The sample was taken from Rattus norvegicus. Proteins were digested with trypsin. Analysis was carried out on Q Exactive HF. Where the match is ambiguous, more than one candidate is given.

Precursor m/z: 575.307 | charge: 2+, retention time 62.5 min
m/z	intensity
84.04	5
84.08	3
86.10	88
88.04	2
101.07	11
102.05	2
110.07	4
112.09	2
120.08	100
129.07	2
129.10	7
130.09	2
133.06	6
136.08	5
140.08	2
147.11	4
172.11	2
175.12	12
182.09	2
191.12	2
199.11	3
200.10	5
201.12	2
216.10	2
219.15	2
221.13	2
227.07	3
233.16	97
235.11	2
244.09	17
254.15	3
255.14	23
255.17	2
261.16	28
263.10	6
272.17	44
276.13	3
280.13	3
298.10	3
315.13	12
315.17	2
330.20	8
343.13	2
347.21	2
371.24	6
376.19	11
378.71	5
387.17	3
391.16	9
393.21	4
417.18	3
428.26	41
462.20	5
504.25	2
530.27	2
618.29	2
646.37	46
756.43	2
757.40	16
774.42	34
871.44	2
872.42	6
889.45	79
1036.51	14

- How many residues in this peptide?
  A total of 10 residues.

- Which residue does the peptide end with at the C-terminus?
  Arginine (R).

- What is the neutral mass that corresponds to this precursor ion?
  1148.599 Da = 2 × (m/z − 1.00728).

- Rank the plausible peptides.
  LFDQAFGVPR (0.99)

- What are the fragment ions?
  84.04: Q-NH3 immonium, 86.10: L/I immonium, 88.04: D immonium, 101.07: Q immonium, 112.09: R-NH3 immonium, 120.08: F immonium, 172.11: internal QA-CO, 175.12: y1, 200.10: internal QA, 216.10: internal DQ-CO, 233.16: a2, 235.11: internal FD-CO, 244.09: internal DQ, 254.15: internal GVP, 255.14: y2-NH3, 261.16: b2, 263.10: internal FD, 272.17: y2, 276.13: internal AFG, 315.13: internal DQA, 371.24: y3, 376.19: b3, 391.16: internal FDQ, 428.26: y4, 462.20: internal FDQA, 504.25: b4, 646.37: y6, 757.40: y7-NH3, 774.42: y7, 871.44: y8-H2O, 872.42: y8-NH3, 889.45: y8, 1036.51: y9

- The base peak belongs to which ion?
  The peak at m/z 120.08 is assigned to F immonium, which represents the immonium ion of phenylalanine.

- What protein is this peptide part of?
  Heat shock protein beta-1 (Hspb1, P42930), residues 29 to 38.

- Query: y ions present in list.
  y1, y2, y3, y4, y6, y7, y8 and y9.

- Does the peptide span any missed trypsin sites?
  Zero missed sites.